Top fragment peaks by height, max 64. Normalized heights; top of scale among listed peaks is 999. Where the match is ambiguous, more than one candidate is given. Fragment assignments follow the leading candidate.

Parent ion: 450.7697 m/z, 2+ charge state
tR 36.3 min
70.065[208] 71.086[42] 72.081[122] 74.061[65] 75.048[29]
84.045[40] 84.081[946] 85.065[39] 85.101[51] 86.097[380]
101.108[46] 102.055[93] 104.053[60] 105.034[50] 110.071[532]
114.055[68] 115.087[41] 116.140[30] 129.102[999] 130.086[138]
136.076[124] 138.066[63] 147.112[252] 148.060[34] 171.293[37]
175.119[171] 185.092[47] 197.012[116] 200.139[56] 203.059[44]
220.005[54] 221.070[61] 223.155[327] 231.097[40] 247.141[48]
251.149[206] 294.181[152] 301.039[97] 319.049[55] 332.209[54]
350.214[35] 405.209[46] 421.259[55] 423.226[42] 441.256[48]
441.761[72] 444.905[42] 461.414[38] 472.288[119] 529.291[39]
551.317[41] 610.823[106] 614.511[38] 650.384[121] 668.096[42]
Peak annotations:
m/z 72.081: imm V
m/z 84.045: imm E-H2O
m/z 84.081: imm K-NH3
m/z 86.097: imm L/I
m/z 101.108: imm K
m/z 102.055: imm E
m/z 110.071: imm H
m/z 129.102: y1-H2O
m/z 130.086: y1-NH3
m/z 147.112: y1
m/z 223.155: a2
m/z 251.149: b2
m/z 294.181: y2
m/z 332.209: b3-H2O
m/z 350.214: b3
m/z 405.209: y3-H2O
m/z 423.226: y3
m/z 441.761: parent-H2O^2+
m/z 551.317: y4
m/z 650.384: y5
Sequences that fit: {"HIVKEFK": "99%"}
Precursor mass error: +2.2 ppm; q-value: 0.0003; Measured neutral mass: 899.525 Da; Residues whose order the peaks leave open: H1-I2

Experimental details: Species in the dataset: Homo sapiens and Mus musculus. The proteins had been digested by trypsin. The spectra were recorded on Q Exactive.